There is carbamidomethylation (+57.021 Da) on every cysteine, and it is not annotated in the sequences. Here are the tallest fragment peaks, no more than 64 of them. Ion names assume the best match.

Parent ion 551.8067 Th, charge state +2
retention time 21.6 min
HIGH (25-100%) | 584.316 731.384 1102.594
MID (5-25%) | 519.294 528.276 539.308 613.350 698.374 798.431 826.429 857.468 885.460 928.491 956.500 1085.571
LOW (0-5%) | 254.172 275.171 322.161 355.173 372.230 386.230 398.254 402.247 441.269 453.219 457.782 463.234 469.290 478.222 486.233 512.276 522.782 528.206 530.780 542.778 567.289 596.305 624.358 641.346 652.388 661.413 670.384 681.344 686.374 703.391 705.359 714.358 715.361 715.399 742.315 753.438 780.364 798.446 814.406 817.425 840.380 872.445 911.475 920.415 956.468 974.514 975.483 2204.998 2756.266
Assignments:
275.17  y3
372.23  y4
398.25  b3
469.29  b4
519.29  y5
567.29  b5-NH3
584.32  b5
703.39  a6
705.36  y7
714.36  b6-NH3
731.38  b6
857.47  a8
885.46  b8
928.49  y9-H2O
956.50  b9
Best match: RQLADFPGAK (0.99)
PTMs: none; Precursor error: +5.2 ppm; Explained intensity: 35%; Bond coverage: 7 of 9; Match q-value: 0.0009; Measured neutral mass: 1101.599 Da; Order not shown by the fragments: R1-L3

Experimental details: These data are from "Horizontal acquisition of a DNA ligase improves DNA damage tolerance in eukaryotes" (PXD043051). The biological material was derived from Adineta vaga. Experimental condition: material: whole animal soluble protein extract. The enzyme used for digestion was trypsin. Spectrometer: timsTOF Pro.